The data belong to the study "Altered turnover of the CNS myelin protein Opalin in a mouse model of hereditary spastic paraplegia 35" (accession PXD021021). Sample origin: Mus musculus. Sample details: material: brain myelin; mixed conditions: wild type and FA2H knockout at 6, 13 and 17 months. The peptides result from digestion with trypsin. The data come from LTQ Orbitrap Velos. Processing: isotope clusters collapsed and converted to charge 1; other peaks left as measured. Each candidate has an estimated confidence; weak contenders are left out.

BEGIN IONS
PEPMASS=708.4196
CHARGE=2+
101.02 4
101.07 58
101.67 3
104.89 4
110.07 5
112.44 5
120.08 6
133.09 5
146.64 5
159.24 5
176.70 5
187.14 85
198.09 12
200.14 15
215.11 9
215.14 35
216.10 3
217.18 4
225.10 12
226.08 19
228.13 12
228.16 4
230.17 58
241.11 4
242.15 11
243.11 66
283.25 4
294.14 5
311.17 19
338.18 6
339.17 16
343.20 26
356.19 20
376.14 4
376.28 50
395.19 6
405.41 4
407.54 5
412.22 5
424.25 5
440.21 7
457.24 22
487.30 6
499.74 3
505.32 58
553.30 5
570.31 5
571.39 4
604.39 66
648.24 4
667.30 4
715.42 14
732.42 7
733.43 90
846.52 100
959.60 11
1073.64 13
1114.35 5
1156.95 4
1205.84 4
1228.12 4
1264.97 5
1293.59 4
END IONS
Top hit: TLQNILEVEK[TMT6plex] (confidence 99%)
Theoretical neutral mass: 1414.8234 Da
Error: +0.9 ppm
Bond coverage: 8 of 9
Protein match: Glycolipid transfer protein (Gltp, Q9JL62)
Position in protein: 69-78
Species: Mus musculus
Observed mass: 1414.825 Da
Order taken from the database: T1-L2
Marked peaks: 101.07: immonium Q, 187.14: a2, 200.14: int. NI-CO, 215.11: int. QN-CO, 215.14: b2, 228.13: int. NI, 230.17: intact tag, 242.15: int. LQ, 243.11: int. QN, 343.20: b3, 356.19: int. LQN, 376.28: y1, 440.21: b4-NH3, 457.24: b4, 505.32: y2, 553.30: b5-NH3, 604.39: y3, 715.42: y4-H2O, 733.43: y4, 846.52: y5, 959.60: y6, 1073.64: y7